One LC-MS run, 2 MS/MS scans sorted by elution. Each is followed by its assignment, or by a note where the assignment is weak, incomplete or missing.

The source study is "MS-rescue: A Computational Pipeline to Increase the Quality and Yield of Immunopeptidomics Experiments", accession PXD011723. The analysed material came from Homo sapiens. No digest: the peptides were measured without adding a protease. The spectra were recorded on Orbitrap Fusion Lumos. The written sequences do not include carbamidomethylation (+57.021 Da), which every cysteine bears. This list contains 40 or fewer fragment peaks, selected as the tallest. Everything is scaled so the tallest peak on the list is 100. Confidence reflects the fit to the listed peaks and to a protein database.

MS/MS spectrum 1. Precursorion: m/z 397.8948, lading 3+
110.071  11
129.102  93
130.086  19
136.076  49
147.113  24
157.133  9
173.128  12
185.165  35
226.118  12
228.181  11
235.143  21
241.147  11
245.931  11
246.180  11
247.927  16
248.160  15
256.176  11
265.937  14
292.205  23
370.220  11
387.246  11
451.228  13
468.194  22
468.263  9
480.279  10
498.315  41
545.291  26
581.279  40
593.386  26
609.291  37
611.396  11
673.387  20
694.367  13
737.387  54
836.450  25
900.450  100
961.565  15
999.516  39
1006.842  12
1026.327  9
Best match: no reliable match

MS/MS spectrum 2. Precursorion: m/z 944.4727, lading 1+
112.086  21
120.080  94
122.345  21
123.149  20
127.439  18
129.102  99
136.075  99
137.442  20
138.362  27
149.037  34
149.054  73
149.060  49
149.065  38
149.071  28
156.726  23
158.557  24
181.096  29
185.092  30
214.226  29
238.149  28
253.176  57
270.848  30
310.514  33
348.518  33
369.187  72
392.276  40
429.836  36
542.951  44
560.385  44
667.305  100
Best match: KYHFGGHV 0.60
Fragment annotation:
ion	m/z
immonium F	120.080
immonium Y	136.075
y4	369.187